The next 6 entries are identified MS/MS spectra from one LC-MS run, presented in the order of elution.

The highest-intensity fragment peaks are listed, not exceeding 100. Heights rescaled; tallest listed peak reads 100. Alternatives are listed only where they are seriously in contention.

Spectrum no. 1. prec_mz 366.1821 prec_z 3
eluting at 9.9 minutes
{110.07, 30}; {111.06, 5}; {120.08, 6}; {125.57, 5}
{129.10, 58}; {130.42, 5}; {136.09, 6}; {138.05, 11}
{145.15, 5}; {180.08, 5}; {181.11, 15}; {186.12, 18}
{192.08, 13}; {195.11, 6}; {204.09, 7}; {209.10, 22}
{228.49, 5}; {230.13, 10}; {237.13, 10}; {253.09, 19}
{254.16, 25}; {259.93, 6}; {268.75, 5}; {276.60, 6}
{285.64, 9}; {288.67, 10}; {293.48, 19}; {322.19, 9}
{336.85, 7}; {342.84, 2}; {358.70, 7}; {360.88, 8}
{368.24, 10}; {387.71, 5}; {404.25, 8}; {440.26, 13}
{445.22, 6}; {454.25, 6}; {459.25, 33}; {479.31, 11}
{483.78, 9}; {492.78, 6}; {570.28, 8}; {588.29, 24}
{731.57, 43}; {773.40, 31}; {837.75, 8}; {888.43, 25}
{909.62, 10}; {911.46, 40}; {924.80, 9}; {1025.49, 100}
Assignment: AHDGKEHRF [very strong, 99%]
Monoisotopic mass: 1095.5210 Da | Share of listed intensity explained: 47% | From protein: WD repeat-containing protein 7 (WDR7, Q9Y4E6) | Neutral mass: 1095.524 Da
Labelled peaks:
m/z 322.19: y2 +RF
m/z 459.25: y3 +H
m/z 230.13: y3(2+)
m/z 588.29: y4 +E
m/z 358.70: y5(2+) +K
m/z 773.40: y6 +G
m/z 888.43: y7 +D
m/z 1025.49: y8 +H
m/z 209.10: b2 +AH
m/z 570.28: y4-18
m/z 285.64: y4-18(2+)
m/z 181.11: a2
m/z 186.12: int. GK
m/z 253.09: int. HD
m/z 110.07: immonium H
m/z 120.08: immonium F

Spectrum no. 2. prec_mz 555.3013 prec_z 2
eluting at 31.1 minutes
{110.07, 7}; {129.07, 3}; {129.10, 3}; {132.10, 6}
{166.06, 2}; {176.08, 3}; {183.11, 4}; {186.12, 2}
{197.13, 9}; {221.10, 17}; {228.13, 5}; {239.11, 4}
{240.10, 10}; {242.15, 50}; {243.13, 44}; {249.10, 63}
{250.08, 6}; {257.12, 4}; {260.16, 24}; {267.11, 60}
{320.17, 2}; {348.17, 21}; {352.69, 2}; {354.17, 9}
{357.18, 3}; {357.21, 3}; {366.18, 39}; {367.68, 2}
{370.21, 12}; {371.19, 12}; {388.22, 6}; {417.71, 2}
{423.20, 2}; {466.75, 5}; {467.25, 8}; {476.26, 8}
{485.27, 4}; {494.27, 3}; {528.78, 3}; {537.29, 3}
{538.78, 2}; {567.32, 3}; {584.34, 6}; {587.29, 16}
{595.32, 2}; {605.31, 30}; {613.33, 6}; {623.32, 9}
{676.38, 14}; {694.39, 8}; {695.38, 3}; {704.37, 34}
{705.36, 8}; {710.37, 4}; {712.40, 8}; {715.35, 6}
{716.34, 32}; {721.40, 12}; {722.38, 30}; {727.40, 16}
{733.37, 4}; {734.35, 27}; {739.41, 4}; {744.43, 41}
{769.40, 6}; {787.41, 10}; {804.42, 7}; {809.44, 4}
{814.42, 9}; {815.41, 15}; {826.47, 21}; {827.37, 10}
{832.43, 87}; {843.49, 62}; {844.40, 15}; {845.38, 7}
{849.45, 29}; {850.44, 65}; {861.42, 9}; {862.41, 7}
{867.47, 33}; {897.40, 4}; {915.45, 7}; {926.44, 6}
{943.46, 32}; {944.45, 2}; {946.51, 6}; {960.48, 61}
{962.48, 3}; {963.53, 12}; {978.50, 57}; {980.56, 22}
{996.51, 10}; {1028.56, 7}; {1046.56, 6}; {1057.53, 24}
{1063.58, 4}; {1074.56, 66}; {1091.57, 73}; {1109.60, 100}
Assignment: EHVKEVQQL [very strong, 99%]
Monoisotopic mass: 1108.5877 Da | Share of listed intensity explained: 58% | From protein: Ribosome-binding protein 1 (RRBP1, Q9P2E9) | Neutral mass: 1108.588 Da
Labelled peaks:
m/z 132.10: y1 +L
m/z 260.16: y2 +Q
m/z 388.22: y3 +Q
m/z 744.43: y6 +KEV
m/z 843.49: y7 +V
m/z 980.56: y8 +H
m/z 267.11: b2 +EH
m/z 366.18: b3 +V
m/z 494.27: b4 +K
m/z 623.32: b5 +E
m/z 722.38: b6 +V
m/z 850.44: b7 +Q
m/z 978.50: b8 +Q
m/z 242.15: y2-18
m/z 243.13: y2-17
m/z 370.21: y3-18
m/z 371.19: y3-17
m/z 727.40: y6-17
m/z 826.47: y7-17
m/z 963.53: y8-17
m/z 249.10: b2-18
m/z 348.17: b3-18
m/z 476.26: b4-18
m/z 605.31: b5-18
m/z 704.37: b6-18
m/z 705.36: b6-17
m/z 352.69: b6-18(2+)
m/z 832.43: b7-18
m/z 239.11: a2
m/z 595.32: a5
m/z 694.39: a6
m/z 1109.60: p
m/z 228.13: int. VQ
m/z 257.12: int. QQ
m/z 357.18: int. EVQ
m/z 357.21: int. VKE
m/z 485.27: int. KEVQ
m/z 110.07: immonium H

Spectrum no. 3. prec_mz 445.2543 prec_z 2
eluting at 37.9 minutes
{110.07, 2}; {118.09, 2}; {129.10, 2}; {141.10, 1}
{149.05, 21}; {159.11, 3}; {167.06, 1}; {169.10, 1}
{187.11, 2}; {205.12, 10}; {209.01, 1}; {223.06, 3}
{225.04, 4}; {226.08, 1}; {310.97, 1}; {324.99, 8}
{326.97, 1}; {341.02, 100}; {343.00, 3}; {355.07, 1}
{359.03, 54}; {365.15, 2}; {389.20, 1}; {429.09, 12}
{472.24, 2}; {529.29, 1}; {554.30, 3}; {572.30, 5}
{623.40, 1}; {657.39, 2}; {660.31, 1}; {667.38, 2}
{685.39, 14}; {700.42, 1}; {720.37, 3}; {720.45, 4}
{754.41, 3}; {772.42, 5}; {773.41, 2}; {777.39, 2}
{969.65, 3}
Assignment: KPSGTTISV [strong, 90%]
Monoisotopic mass: 888.4916 Da | Share of listed intensity explained: 16% | From protein: Phospholipid transfer protein (PLTP, P55058) | Neutral mass: 888.494 Da
Labelled peaks:
m/z 118.09: y1 +V
m/z 205.12: y2 +S
m/z 572.30: b6
m/z 685.39: b7 +I
m/z 772.42: b8 +S
m/z 187.11: y2-18
m/z 554.30: b6-18
m/z 667.38: b7-18
m/z 754.41: b8-18
m/z 657.39: a7

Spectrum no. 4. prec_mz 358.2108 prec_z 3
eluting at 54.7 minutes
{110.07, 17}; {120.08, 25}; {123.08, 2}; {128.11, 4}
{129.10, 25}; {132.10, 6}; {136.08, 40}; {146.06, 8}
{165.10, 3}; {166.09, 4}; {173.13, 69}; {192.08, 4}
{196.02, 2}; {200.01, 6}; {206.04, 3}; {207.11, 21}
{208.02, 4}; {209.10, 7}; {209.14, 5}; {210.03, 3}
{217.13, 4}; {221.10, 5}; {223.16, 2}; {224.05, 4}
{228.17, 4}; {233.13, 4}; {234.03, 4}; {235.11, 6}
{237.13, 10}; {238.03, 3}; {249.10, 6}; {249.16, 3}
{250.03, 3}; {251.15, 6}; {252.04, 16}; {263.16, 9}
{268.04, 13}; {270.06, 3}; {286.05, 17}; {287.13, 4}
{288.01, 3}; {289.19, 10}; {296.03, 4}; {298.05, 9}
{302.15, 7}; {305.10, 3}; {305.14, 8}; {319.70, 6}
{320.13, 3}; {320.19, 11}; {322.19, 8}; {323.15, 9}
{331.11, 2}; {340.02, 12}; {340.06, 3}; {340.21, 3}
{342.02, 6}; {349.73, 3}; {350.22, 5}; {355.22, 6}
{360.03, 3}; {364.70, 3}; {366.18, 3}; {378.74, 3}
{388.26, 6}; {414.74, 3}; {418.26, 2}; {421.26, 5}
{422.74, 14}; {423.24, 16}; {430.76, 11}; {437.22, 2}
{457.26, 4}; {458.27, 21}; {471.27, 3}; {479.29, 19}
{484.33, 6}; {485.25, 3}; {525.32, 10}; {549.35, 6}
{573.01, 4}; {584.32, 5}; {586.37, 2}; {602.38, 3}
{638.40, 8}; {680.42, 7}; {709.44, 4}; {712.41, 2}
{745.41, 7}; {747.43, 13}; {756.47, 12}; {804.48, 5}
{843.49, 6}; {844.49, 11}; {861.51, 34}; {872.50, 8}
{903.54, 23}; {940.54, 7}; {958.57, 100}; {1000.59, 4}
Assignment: SLYALHVKAA [very strong, 99%]
Monoisotopic mass: 1071.6077 Da | Share of listed intensity explained: 24% | From protein: Vitamin K epoxide reductase complex subunit 1 (VKORC1, Q9BQB6) | Neutral mass: 1071.611 Da
Labelled peaks:
m/z 289.19: y3 +KAA
m/z 388.26: y4 +V
m/z 525.32: y5 +H
m/z 263.16: y5(2+)
m/z 638.40: y6 +L
m/z 319.70: y6(2+)
m/z 709.44: y7 +A
m/z 355.22: y7(2+)
m/z 872.50: y8 +Y
m/z 173.13: a2
m/z 322.19: int. ALH
m/z 350.22: int. LHV
m/z 421.26: int. ALHV
m/z 485.25: int. YALH
m/z 110.07: immonium H
m/z 136.08: immonium Y

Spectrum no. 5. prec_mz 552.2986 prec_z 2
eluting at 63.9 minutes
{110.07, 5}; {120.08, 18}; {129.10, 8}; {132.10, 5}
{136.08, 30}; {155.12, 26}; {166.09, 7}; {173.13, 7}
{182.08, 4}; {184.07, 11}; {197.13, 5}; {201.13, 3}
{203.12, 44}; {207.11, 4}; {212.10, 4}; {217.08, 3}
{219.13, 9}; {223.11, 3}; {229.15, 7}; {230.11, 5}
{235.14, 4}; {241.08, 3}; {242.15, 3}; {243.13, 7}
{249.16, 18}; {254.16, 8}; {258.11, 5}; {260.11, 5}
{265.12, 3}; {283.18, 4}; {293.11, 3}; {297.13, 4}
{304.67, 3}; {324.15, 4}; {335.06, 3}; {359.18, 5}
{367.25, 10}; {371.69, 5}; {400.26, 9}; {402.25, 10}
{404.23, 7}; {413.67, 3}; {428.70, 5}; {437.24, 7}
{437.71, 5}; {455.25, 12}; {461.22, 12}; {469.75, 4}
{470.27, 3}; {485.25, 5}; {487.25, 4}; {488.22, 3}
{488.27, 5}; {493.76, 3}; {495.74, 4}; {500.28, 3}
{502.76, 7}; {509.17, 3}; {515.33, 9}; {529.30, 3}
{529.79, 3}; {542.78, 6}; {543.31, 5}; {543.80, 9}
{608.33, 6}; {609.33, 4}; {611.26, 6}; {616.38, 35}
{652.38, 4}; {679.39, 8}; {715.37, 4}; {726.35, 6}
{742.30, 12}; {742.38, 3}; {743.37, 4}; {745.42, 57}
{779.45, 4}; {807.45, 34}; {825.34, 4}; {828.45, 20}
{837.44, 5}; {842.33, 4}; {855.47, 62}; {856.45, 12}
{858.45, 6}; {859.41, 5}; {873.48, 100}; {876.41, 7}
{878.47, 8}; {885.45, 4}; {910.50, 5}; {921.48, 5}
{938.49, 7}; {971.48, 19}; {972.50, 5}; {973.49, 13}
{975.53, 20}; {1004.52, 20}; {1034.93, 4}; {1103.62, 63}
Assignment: VMQETLRNL [strong, 85%] / VMQETIRNL [very weak, 15%]
Monoisotopic mass: 1102.5805 Da | Share of listed intensity explained: 38% | Neutral mass: 1102.583 Da
Labelled peaks (best match):
m/z 132.10: y1 +L
m/z 402.25: y3 +RN
m/z 515.33: y4 +L
m/z 616.38: y5 +T
m/z 745.42: y6 +E
m/z 873.48: y7 +Q
m/z 437.24: y7(2+)
m/z 1004.52: y8 +M
m/z 502.76: y8(2+)
m/z 359.18: b3 +VMQ
m/z 488.22: b4 +E
m/z 858.45: b7 +TLR
m/z 972.50: b8 +N
m/z 855.47: y7-18
m/z 856.45: y7-17
m/z 493.76: y8-18(2+)
m/z 203.12: a2
m/z 500.28: int. ETLR

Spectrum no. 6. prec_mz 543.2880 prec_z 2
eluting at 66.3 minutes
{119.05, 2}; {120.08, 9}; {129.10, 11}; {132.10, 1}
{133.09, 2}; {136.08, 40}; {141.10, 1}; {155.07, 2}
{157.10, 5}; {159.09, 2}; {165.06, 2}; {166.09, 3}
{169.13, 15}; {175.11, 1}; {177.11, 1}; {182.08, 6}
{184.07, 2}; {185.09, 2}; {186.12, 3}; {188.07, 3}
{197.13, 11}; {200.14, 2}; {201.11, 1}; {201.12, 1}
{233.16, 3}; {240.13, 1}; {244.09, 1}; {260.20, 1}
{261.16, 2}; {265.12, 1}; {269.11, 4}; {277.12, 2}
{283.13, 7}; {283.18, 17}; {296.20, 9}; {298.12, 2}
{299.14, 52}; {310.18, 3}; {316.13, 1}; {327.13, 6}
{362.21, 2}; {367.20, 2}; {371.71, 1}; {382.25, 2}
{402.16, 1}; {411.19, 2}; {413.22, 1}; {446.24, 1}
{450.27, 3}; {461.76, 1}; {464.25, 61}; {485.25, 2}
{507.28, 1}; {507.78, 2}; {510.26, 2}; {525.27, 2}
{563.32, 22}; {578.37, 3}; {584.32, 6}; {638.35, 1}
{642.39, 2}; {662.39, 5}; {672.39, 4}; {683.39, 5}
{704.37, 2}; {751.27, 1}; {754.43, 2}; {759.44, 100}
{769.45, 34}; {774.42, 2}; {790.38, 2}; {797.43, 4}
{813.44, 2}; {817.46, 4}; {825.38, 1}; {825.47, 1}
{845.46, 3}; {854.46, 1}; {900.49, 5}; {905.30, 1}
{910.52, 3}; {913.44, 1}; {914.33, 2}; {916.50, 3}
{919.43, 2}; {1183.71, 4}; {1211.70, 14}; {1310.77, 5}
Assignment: YYPVVPGKY [very strong, 99%]
Monoisotopic mass: 1084.5593 Da | Share of listed intensity explained: 63% | From protein: Filamin-C (FLNC, Q14315) | Neutral mass: 1084.561 Da
Labelled peaks:
m/z 182.08: y1 +Y
m/z 310.18: y2 +K
m/z 367.20: y3 +G
m/z 464.25: y4 +P
m/z 563.32: y5 +V
m/z 662.39: y6 +V
m/z 759.44: y7 +P
m/z 461.76: y8(2+) +Y
m/z 327.13: b2 +YY
m/z 446.24: y4-18
m/z 371.71: y7-17(2+)
m/z 299.14: a2
m/z 169.13: int. PV-28
m/z 186.12: int. GK
m/z 197.13: int. PV
m/z 283.18: int. PGK
m/z 296.20: int. PVV
m/z 382.25: int. VPGK
m/z 450.27: int. PVVPG
m/z 578.37: int. PVVPGK
m/z 136.08: immonium Y

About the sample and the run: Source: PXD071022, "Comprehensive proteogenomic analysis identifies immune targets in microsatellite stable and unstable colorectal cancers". Sample organism: Homo sapiens. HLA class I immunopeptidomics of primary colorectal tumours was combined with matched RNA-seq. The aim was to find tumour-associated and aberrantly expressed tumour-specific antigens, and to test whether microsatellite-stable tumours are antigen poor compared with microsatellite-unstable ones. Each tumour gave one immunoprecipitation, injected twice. Experimental condition: material: primary tumor tissue (colon); clinical group: colorectal adenocarcinoma; extract: HLA class I peptides (W6/32 immunoprecipitation). Peptides analyzed as is, no protease digest. The mass spectrometer was Orbitrap Ascend.